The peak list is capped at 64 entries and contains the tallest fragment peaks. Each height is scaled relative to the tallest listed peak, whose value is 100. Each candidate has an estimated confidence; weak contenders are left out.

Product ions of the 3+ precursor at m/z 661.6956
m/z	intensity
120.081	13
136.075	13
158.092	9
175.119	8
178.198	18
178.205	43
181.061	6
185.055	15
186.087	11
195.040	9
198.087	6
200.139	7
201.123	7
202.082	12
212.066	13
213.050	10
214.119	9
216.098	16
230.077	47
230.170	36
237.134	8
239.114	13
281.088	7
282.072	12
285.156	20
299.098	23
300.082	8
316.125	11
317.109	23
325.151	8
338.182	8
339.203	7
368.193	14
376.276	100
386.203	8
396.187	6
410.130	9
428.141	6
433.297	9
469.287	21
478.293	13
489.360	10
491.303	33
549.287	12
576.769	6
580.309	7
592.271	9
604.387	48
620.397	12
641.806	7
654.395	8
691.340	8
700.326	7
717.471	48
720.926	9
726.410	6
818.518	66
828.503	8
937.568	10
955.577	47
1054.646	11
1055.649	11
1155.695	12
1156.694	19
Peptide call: DNSQVNAVTVHTLLDK[TMT6plex] 0.99
Precursor mass error: +0.7 ppm; Share of listed intensity explained: 69%; Backbone bonds with an ion: 10 of 15; From protein: Caveolae-associated protein 2 (Cavin2, Q63918); Position in protein: 49-64
What each peak is: int. NA-CO at 158.092, int. NA at 186.087, int. SQ-H2O at 198.087, int. VT at 201.123, a2 at 202.082, b2-H2O at 212.066, b2-NH3 at 213.050, int. VN at 214.119, int. SQ at 216.098, b2 at 230.077, cleaved tag at 230.170, int. VH at 237.134, int. HT at 239.114, int. VNA at 285.156, b3-H2O at 299.098, b3-NH3 at 300.082, b3 at 317.109, int. TVH at 338.182, y1 at 376.276, int. NAVT at 386.203, b4-NH3 at 428.141, y6-H2O 2+ at 469.287, y6 2+ at 478.293, y2 at 491.303, y3 at 604.387, y10-H2O 2+ at 654.395, y4 at 717.471, y5 at 818.518, y6-H2O at 937.568, y6 at 955.577, y7 at 1054.646, y7 M+1 at 1055.649, y8 at 1155.695

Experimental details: Organism(s): Mus musculus. Sample conditions: run type: fraction series; material: liver; genotype: Hlcs floxed; time: 24 h fasted; tmt mix: eGFP-injected control and iCre-injected Hlcs liver knockout; fraction: 13. Digestion enzyme: trypsin. How were the spectra acquired? On Orbitrap Fusion Lumos, using HCD.